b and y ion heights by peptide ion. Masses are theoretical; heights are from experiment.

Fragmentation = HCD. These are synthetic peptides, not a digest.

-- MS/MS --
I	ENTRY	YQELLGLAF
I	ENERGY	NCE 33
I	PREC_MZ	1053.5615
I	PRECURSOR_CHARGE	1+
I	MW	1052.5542
Peak         M/Z          Height       Ion
---------------------------------------------------
1            166.0863     2.0          y1
2            237.1234     6.0          y2
3            292.1292     82.0         b2
4            350.2074     2.0          y3
5            421.1718     100.0        b3
6            520.3130     4.0          y5
7            534.2559     49.0         b4
8            647.3399     6.0          b5
9            704.3614     20.0         b6
10           817.4454     5.0          b7
11           888.4825     2.0          b8

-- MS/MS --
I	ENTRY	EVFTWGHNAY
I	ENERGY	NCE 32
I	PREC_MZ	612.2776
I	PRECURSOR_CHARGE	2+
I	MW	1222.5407
Peak         M/Z          Height       Ion
---------------------------------------------------
1            182.0812     49.0         y1
2            229.1183     100.0        b2
3            253.1183     9.0          y2
4            367.1612     10.0         y3
5            374.1641     7.0          y6++
6            376.1867     13.0         b3
7            424.6879     6.0          y7++
8            477.2344     5.0          b4
9            498.2221     3.0          y8++
10           504.2201     60.0         y4
11           561.2416     87.0         y5
12           747.3209     85.0         y6
13           848.3686     70.0         y7
14           857.3940     2.0          b7
15           971.4370     6.0          b8
16           995.4370     62.0         y8
17           1042.4741    4.0          b9
18           1094.5054    2.0          y9

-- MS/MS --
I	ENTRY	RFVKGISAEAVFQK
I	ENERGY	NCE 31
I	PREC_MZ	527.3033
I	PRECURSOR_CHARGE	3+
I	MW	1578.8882
Peak         M/Z          Height       Ion
---------------------------------------------------
1            147.1128     51.0         y1
2            261.1577     3.0          y4++
3            275.1714     27.0         y2
4            294.6844     13.0         b5++
5            304.1768     6.0          b2
6            351.2265     38.0         b6++
7            394.7425     15.0         b7++
8            403.2452     47.0         b3
9            422.2398     67.0         y3
10           430.2610     18.0         b8++
11           494.7823     25.0         b9++
12           521.3082     93.0         y4
13           530.3009     96.0         b10++
14           531.3401     69.0         b4
15           579.8351     76.0         b11++
16           588.3616     42.0         b5
17           592.3453     63.0         y5
18           653.3693     20.0         b12++
19           701.4457     30.0         b6
20           717.3986     10.0         b13++
21           721.3879     60.0         y6
22           788.4777     9.0          b7
23           792.4250     48.0         y7
24           859.5148     4.0          b8
25           879.4570     100.0        y8
26           988.5574     5.0          b9
27           1049.5626    8.0          y10
28           1059.5946    9.0          b10
29           1158.6630    9.0          b11
30           1305.7313    5.0          b12

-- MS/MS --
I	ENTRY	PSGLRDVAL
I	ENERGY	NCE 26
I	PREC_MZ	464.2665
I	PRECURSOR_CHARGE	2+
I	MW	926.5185
Peak         M/Z          Height       Ion
---------------------------------------------------
1            132.1019     25.0         y1
2            185.0921     17.0         b2
3            203.1390     16.0         y2
4            242.1135     2.0          b3
5            313.6665     18.0         b6++
6            355.1976     2.0          b4
7            363.2007     28.0         b7++
8            398.7192     52.0         b8++
9            511.2987     2.0          b5
10           573.3355     5.0          y5
11           626.3256     8.0          b6
12           686.4196     3.0          y6
13           725.3940     24.0         b7
14           743.4410     52.0         y7
15           796.4312     43.0         b8
16           830.4730     100.0        y8

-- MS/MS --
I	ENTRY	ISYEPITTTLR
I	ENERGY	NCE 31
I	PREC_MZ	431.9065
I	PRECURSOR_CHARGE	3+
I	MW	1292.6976
Peak         M/Z          Height       Ion
---------------------------------------------------
1            175.1190     68.6         y1
2            201.1234     42.8         b2
3            288.2030     14.3         y2
4            364.1867     17.1         b3
5            389.2507     48.6         y3
6            401.2451     8.6          y7++
7            490.2984     25.7         y4
8            493.2293     14.3         b4
9            590.2820     8.6          b5
10           591.3461     77.1         y5
11           704.4301     8.6          y6
12           801.4828     100.0        y7
13           930.5255     5.7          y8